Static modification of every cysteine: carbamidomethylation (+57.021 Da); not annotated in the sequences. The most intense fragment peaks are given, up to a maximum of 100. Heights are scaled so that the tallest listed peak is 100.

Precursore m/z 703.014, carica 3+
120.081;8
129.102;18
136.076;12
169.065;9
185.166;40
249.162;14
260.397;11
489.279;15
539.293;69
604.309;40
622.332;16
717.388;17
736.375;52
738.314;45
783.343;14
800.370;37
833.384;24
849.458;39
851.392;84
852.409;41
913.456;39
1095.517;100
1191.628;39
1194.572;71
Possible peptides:
- ENLEHDLPFVLNM[+15.9949]PTGHK (0.90)
Molecular formula: C93H143N25O29S
Calculated monoisotopic mass: 2106.0204 Da
Intensity explained: 72%
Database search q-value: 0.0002
From protein: UBX domain-containing protein 6 isoform X1 (LOC113499144, A0A7E5W434)
Protein's organism: Trichoplusia ni
Order not shown by the fragments: E1-D6, P8-F9, N12-M13, P14-K18
Fragment assignments: 120.081 (Imm-F), 129.102 (y1-H2O), 539.293 (y5), 622.332 (y6-CH4SO), 736.375 (y7-CH4SO), 738.314 (b6), 783.343 (y7-NH3), 800.370 (y7), 833.384 (b7-H2O), 849.458 (y8-CH4SO), 851.392 (b7), 913.456 (y8), 1095.517 (b9), 1194.572 (b10)

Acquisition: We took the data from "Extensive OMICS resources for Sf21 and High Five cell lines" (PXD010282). Organisms in this study: Spodoptera frugiperda and Trichoplusia ni. Conditions of this sample: strain: High Five; material: cells; extract: tryptic peptides, high pH reversed-phase prefractionated; method: MaxQuant Andromeda peak list, HCD FTMS. Protein digestion was performed with trypsin. Peaks come from MaxQuant's processed lists, in which most multiply charged fragments are given as 1+.